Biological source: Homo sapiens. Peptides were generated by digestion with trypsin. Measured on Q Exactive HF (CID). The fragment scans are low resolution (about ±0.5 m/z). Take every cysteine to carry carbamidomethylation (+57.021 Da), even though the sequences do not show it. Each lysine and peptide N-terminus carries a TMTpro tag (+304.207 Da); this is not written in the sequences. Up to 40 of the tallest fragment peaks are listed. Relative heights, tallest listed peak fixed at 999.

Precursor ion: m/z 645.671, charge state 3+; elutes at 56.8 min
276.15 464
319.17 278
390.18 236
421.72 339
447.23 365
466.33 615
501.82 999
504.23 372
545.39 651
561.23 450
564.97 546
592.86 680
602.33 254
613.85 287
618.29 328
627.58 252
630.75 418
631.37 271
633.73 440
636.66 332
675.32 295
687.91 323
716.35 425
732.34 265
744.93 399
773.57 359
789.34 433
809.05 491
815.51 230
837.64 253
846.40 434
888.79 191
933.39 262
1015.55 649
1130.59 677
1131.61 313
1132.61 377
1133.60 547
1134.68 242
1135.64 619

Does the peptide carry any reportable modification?
Nope.

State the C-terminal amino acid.
Arginine (R)

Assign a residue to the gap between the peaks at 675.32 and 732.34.
The residue matching the gap of 57.02 is glycine (G), residue mass 57.02.

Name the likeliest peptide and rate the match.
AALAATGAASGGGGGGGGAGSR 99%

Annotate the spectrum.
y3 (319.17), y4 (390.18), y6 (504.23), y7 (561.23), y8 (618.29), y9 (675.32), y10 (732.34), y11 (789.34), y12 (846.40), y13 (933.39), y16 (1132.61), b4 (631.37), b12 2+ (602.33), b13 2+ (630.75), b15 2+ (687.91), b16 2+ (716.35), b18 2+ (773.57), b19 2+ (809.05), b20 2+ (837.64), b11-H2O 2+ (564.97), y5 or b2 (447.23), y20 2+ or b17 2+ (744.93)

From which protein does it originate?
Coiled-coil domain-containing protein 85C (CCDC85C, A6NKD9), residues 156 to 177.

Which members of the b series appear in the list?
b4, b12, b13, b15, b16, b18, b19 and b20.

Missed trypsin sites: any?
None were missed.

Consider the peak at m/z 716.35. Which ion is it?
The m/z 716.35 peak is b16 2+, meaning the first 16 residues (AALAATGAASGGGGGG), charge 2+.